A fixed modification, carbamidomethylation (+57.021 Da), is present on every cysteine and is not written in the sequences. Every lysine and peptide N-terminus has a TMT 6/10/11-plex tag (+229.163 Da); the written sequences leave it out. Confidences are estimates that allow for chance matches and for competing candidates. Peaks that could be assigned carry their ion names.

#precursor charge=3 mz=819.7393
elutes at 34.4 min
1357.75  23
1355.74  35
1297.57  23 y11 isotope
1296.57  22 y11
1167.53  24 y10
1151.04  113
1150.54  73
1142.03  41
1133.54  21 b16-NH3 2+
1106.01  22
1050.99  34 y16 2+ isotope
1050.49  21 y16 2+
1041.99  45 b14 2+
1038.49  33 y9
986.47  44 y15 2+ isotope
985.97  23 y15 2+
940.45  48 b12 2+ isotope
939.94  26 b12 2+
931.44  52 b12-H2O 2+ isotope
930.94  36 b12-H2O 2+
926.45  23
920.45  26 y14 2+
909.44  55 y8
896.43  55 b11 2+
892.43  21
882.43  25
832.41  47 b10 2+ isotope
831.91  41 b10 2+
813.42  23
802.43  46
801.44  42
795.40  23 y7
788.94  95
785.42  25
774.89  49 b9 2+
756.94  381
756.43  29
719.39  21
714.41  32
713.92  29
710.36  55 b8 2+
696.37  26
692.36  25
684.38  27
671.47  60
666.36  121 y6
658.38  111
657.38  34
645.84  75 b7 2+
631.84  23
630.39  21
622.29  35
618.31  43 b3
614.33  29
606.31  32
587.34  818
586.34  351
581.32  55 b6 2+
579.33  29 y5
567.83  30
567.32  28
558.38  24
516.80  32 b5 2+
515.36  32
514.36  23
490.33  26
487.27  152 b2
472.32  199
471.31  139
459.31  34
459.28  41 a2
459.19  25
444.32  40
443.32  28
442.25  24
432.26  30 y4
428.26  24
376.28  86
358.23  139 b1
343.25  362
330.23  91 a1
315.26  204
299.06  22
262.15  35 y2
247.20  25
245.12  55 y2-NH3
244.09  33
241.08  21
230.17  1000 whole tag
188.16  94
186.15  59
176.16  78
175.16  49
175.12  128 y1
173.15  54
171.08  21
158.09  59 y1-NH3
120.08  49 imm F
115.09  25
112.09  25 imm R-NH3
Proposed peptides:
  QEMGKEEEENESFGLSR | 99%
PTMs: only the fixed ones
Bond coverage: 15 of 16
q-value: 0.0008
Neutral mass: 2456.196 Da

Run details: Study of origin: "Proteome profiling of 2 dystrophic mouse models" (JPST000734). The sample analysed here came from Mus musculus. Sample conditions: strain: C57BL/6 background; material: tibialis anterior muscle; health: mixed: healthy and Duchenne muscular dystrophy models; multiplexed genotypes: wild type, mdx, mdx52 (3 mice each); fraction: IEF fraction 33. The proteins were cleaved with trypsin. Instrument: Q Exactive; fragmentation: HCD.